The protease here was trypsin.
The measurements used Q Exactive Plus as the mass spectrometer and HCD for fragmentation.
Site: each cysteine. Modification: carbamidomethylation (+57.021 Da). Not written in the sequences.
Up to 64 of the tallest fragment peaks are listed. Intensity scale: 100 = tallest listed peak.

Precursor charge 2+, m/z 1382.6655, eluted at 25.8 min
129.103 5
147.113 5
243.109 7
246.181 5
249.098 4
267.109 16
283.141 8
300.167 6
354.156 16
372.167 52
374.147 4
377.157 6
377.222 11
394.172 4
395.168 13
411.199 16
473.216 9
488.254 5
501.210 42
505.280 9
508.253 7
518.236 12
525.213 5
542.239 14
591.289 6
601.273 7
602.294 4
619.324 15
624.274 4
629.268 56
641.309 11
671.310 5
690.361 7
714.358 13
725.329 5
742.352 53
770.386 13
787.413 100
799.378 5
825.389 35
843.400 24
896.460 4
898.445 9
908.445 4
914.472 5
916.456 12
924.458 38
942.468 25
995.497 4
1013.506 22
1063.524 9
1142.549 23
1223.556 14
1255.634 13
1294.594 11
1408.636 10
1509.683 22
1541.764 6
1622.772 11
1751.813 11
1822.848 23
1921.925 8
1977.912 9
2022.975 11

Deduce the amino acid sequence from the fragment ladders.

The precursor ion (m/z 1382.6655, charge 2+) has a neutral mass of 2763.316 Da.

Here is the y series, read from the C-terminus and starting from water plus a proton (19.018):
y1 147.113: +128.095 = K
y2 246.181: +99.068 = V
y3 377.222: +131.041 = M
y4 505.280: +128.058 = Q
y5 619.324: +114.044 = N
y6 690.361: +71.037 = A
y7 787.413: +97.052 = P
y8 916.456: +129.043 = E
y9 1063.524: +147.068 = F
y10 1223.556: +160.032 = C(+57.02)
y11 1294.594: +71.038 = A
y12 1408.636: +114.042 = N
y13 1509.683: +101.047 = T
y14 1622.772: +113.089 = L/I
y15 1751.813: +129.041 = E
y16 1822.848: +71.035 = A
y17 1921.925: +99.077 = V
y18 2022.975: +101.050 = T
Taking the last y ion from MH+ leaves 741.35 = an unresolved gap

Starting from a proton (1.007), the b series reads from the N-terminus:
b? 372.167: +371.160 = an unresolved gap
b? 501.210: +129.043 = E
b? 629.268: +128.058 = Q
b? 742.352: +113.084 = L/I
b? 843.400: +101.048 = T
b? 942.468: +99.068 = V
b? 1013.506: +71.038 = A
b? 1142.549: +129.043 = E
b? 1255.634: +113.085 = L/I
b? 1541.764: +286.130 = an unresolved gap
b? 1977.912: +436.148 = an unresolved gap

Putting the steps together: [gap 371.160]EQLTVAELTNACFEPANQMVK. This is not a full sequence. Any L could be I.

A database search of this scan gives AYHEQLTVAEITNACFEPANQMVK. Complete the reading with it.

AYH accounts for the 371.160 gap (calc. 371.159).
Total: 2763.300 Da calculated, 2763.316 Da from the precursor.

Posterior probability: 99%
Labelled peaks:
y1-H2O 129.10
y1 147.11
int(NQ) 243.11
y2 246.18
int(HE-H2O) 249.10
int(HE) 267.11
int(PAN) 283.14
b3-H2O 354.16
b3 372.17
int(NQM) 374.15
int(HEQ-H2O) 377.16
y3 377.22
int(HEQ) 395.17
int(PANQ) 411.20
a4 473.22
y4-NH3 488.25
b4 501.21
y4 505.28
int(HEQL) 508.25
int(PANQM) 542.24
a5 601.27
y5-NH3 602.29
y5 619.32
b5 629.27
int(PANQMV) 641.31
y6 690.36
a6 714.36
b6-NH3 725.33
b6 742.35
y7-NH3 770.39
y7 787.41
b7-H2O 825.39
b7 843.40
y8-H2O 898.45
a8 914.47
y8 916.46
b8-H2O 924.46
b8 942.47
b9-H2O 995.50
b9 1013.51
y9 1063.52
b10 1142.55
y10 1223.56
b11 1255.63
y11 1294.59
y12 1408.64
y13 1509.68
b14 1541.76
y14 1622.77
y15 1751.81
y16 1822.85
y17 1921.93
b17 1977.91
y18 2022.98